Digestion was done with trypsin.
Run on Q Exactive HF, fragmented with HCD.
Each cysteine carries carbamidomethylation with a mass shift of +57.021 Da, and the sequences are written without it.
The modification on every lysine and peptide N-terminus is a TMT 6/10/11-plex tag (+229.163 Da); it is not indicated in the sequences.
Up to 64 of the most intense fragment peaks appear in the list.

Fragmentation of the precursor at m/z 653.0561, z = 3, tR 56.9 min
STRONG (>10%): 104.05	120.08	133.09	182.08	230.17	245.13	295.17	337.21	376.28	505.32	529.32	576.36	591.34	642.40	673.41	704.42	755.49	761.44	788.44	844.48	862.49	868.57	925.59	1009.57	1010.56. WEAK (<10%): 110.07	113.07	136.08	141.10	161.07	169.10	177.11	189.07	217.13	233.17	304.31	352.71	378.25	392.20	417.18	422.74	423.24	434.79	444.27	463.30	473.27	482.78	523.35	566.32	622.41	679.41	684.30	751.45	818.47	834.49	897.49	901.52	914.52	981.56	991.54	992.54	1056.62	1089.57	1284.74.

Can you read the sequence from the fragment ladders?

The uncharged mass of the precursor at m/z 653.0561 (3+) is 1956.146 Da.

Reading from the C-terminal end, the y series starts at water plus a proton (19.018):
y1 376.28: +357.26 = K(+229.16)
y2 505.32: +129.04 = E
y3 576.36: +71.04 = A
y4 673.41: +97.05 = P
y5 788.44: +115.03 = D
y6 901.52: +113.08 = L/I
y8 1089.57: +188.05 = a gap that may be G + M (this step gives no order)
Remaining mass between the last y ion and MH+: 867.58 = a gap of unknown composition

Starting from a proton (1.007), the b series reads from the N-terminus:
b 529.32: +528.31 = a gap that may be L/I + W, after taking off the terminal +229.16 (this step gives no order)
b 642.40: +113.08 = L/I
b 755.49: +113.09 = L/I
b 868.57: +113.08 = L/I
b 925.59: +57.02 = G
b 1056.62: +131.03 = M
b 1284.74: +228.12 = a gap that may be D + L/I, or E + V (this step gives no order)

From these steps alone: [gap 528.31]LLLGMLDPAEK. L = Leu or Ile.

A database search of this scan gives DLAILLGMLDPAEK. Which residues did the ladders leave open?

528.31: (+229.16)-DLA, 528.311 by calculation
The peptide's calculated mass is 1956.137 Da.

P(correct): 99%
Ion assignments: 673.41 = y4; 755.49 = b5; 642.40 = b4; 925.59 = b7; 376.28 = y1; 337.21 = y4++; 788.44 = y5; 505.32 = y2; 104.05 = imm. M; 576.36 = y3; 529.32 = b3; 230.17 = intact tag; 868.57 = b6; 169.10 = internal-PA; 1056.62 = b8; 1284.74 = b10; 189.07 = internal-GM; 901.52 = y6; 141.10 = internal-PA-CO; 417.18 = internal-GMLD; 1089.57 = y8; 161.07 = internal-GM-CO